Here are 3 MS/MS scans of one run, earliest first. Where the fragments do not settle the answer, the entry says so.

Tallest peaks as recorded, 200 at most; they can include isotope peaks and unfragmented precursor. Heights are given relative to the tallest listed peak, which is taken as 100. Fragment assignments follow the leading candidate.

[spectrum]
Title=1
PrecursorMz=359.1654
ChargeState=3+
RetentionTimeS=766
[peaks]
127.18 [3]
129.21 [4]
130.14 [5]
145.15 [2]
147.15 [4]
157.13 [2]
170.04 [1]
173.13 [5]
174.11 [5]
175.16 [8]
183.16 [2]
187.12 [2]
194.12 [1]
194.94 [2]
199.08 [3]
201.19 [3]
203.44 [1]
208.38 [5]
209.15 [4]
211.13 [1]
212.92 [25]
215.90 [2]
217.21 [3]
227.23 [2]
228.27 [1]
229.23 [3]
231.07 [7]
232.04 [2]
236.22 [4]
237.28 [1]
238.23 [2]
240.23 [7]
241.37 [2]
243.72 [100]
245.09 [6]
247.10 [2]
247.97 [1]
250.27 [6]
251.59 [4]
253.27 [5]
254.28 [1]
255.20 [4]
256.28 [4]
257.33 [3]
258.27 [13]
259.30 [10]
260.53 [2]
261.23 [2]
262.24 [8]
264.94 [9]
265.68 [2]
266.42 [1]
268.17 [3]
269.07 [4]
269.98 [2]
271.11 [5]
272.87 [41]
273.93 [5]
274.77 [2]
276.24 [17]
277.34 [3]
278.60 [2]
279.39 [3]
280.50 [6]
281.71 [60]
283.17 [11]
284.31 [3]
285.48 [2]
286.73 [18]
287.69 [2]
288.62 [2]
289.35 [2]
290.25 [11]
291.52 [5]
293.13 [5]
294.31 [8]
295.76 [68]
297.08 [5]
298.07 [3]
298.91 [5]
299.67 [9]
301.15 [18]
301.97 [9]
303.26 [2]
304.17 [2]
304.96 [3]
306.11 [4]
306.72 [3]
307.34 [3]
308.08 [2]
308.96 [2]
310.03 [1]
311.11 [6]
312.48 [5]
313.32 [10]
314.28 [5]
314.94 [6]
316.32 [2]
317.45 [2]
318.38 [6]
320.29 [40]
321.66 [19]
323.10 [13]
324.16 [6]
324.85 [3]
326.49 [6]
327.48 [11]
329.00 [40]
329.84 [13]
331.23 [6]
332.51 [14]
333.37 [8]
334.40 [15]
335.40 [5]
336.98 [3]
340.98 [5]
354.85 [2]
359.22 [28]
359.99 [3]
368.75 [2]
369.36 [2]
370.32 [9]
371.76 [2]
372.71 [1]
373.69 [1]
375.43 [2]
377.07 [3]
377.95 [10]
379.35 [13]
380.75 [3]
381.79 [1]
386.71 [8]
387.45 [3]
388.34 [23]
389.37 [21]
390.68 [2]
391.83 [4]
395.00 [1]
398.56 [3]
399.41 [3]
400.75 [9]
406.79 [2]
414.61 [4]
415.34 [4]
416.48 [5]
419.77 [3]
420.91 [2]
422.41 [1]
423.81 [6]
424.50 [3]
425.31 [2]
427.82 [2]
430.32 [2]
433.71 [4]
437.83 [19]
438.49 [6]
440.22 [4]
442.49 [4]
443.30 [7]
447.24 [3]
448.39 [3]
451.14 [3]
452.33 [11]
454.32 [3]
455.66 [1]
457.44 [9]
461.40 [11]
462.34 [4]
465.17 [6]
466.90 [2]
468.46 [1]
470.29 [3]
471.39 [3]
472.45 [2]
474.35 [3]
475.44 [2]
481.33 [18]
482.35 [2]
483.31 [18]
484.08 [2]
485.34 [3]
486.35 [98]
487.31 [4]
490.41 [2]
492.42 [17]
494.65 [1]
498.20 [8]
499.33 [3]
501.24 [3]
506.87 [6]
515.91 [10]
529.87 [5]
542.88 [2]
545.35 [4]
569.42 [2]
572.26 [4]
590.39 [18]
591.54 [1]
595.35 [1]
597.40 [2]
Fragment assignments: [(276.24, "y2 +EK"), (486.35, "y4 +PL"), (243.72, "y4^2"), (388.34, "y6^2 +C(cam)E"), (452.33, "y7^2 +K"), (173.13, "b1 +(cam)-D"), (301.15, "b2 +K"), (461.40, "b3 +C(cam)"), (590.39, "b4 +E"), (295.76, "b4^2"), (400.75, "b6^2 +PL"), (283.17, "b2-H2O"), (462.34, "b3+i"), (487.31, "y4+i"), (591.54, "b4+i")]
Match: (cam)-DKC(cam)EPLEK
Estimated confidence: fair, 65%
Alternatives: D(cam)KC(cam)EPLEK, speculative, 20%

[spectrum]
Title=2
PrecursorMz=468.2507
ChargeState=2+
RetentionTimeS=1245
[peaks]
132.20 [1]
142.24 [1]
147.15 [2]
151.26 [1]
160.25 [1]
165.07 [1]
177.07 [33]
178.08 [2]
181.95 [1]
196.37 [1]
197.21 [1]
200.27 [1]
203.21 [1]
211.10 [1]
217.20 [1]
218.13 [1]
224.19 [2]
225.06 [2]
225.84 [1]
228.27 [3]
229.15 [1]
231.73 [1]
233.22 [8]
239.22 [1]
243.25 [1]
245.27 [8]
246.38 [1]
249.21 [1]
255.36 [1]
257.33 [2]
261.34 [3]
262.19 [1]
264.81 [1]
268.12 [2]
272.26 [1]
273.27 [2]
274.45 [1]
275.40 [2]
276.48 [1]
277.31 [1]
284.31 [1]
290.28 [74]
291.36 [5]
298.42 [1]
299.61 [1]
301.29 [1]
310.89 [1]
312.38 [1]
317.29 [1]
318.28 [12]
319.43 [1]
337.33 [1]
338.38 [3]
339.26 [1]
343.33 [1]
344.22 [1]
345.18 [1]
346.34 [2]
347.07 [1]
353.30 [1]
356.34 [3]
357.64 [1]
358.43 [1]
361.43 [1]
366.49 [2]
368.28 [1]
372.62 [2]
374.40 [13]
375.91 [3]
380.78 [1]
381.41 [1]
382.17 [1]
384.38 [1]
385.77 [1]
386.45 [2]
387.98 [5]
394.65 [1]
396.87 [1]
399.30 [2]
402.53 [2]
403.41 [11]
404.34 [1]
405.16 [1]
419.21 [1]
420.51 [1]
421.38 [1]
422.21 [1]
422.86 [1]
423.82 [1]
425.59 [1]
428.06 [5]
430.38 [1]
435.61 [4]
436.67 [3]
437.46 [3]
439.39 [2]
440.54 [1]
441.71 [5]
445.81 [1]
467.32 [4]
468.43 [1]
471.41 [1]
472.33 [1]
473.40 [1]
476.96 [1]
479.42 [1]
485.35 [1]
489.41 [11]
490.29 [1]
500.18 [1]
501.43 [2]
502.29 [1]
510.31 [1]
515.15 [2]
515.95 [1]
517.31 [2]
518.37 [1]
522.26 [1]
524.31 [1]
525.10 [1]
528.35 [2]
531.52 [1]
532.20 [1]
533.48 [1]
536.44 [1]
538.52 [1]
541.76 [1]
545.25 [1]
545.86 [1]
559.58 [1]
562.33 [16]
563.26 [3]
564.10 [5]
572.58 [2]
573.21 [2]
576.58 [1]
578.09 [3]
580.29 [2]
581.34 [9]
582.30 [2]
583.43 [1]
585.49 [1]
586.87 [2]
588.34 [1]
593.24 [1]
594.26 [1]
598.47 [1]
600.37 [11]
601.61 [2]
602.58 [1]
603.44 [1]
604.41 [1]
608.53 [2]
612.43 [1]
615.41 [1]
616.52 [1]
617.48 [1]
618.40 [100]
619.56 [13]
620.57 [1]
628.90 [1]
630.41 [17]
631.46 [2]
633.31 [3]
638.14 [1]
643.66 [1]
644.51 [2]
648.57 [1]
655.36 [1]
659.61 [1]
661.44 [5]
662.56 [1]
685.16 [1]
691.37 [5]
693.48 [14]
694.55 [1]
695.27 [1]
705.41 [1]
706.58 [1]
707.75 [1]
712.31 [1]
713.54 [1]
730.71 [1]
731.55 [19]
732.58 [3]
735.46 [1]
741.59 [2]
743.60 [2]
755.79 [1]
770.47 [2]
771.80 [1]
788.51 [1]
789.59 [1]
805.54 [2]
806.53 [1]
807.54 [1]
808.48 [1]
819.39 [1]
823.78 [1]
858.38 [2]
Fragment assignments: [(147.15, "y1 +K"), (275.40, "y2 +K"), (374.40, "y3 +V"), (489.41, "y4 +D"), (245.27, "y4^2"), (618.40, "y5 +E"), (731.55, "y6 +L"), (318.28, "b2 +(cam)-FL"), (562.33, "b4 +ED"), (661.44, "b5 +V"), (356.34, "y3-H2O"), (600.37, "y5-H2O"), (177.07, "a1"), (290.28, "a2"), (490.29, "y4+i"), (563.26, "b4+i"), (619.56, "y5+i"), (662.56, "b5+i"), (732.58, "y6+i")]
Match: (cam)-FLEDVKK
Estimated confidence: tentative, 40%

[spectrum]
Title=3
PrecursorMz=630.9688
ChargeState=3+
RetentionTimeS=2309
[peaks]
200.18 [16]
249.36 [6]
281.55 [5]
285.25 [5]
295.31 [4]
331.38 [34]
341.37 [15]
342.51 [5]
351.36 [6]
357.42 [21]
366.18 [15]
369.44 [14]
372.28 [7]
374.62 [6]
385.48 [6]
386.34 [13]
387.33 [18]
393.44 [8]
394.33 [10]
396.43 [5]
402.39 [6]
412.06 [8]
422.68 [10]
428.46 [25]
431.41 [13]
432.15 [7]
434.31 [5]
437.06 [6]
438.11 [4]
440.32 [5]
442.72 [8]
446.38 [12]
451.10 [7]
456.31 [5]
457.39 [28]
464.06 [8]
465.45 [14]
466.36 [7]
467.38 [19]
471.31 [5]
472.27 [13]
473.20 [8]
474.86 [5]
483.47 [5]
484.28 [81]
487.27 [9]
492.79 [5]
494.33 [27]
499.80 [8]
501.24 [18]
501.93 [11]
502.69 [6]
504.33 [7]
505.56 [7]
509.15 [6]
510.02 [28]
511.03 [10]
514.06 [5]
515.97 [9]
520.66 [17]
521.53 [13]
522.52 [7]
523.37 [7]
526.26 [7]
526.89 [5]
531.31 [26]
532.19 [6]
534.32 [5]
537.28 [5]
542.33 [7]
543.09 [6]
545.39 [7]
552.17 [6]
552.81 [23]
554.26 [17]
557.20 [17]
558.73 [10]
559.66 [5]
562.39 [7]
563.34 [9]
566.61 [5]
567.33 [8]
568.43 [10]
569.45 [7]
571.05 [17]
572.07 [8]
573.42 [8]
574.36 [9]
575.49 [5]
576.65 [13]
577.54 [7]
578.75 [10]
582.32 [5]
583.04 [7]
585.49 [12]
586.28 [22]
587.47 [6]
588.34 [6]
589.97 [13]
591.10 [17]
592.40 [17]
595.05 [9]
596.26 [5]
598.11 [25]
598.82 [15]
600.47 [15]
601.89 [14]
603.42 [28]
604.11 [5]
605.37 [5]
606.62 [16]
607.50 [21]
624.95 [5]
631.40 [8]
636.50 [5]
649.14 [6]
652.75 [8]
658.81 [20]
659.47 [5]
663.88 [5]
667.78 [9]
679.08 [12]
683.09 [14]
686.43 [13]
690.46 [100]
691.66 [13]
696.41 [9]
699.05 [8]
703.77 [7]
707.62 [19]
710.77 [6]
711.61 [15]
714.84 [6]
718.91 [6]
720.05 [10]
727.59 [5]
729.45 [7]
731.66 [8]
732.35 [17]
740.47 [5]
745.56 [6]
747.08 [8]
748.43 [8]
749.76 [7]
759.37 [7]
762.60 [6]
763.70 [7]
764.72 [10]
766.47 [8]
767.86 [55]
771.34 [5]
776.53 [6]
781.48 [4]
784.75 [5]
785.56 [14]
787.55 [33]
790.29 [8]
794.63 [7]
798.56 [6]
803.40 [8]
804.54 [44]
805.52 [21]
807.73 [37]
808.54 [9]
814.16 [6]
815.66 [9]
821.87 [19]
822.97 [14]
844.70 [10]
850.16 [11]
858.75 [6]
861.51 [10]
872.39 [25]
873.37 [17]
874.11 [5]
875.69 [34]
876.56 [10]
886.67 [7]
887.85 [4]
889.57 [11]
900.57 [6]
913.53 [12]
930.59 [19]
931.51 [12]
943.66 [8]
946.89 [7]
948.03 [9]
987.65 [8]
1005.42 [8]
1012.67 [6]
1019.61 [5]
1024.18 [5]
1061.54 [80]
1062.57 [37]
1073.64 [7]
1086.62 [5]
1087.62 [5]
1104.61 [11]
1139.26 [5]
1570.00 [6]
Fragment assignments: [(357.42, "y3 +PLK"), (428.46, "y4 +A"), (686.43, "y6 +EE"), (787.55, "y7 +T"), (886.67, "y8 +V"), (943.66, "y9 +G"), (472.27, "y9^2"), (515.97, "y10^2 +S"), (748.43, "b7"), (861.51, "b8 +L"), (1104.61, "b11 +SGV"), (552.81, "b11^2"), (603.42, "b12^2 +T"), (767.86, "b15^2 +EEA"), (487.27, "b5-H2O"), (807.73, "b16-H2O^2"), (431.41, "b4-NH3 or b8^2"), (658.81, "y12^2 or b13-H2O^2"), (887.85, "y8+i")]
Match: VFSNGAD(cam)LSGVTEEAPLK
Estimated confidence: speculative, 25%
Alternatives: (cam)-VFSNGADLSGVTEEAPLK, speculative, 15%

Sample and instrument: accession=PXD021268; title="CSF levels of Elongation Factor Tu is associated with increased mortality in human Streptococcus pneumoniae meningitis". The sample was prepared from Homo sapiens. Experimental condition: material: cerebrospinal fluid; clinical group: pneumococcal meningitis; time: hospital admission, before antibiotics. Digested with trypsin. The peptide ions were fragmented by CID; the mass spectrometer was LTQ Orbitrap. Fragments were measured at unit resolution, so match them within 0.5 m/z.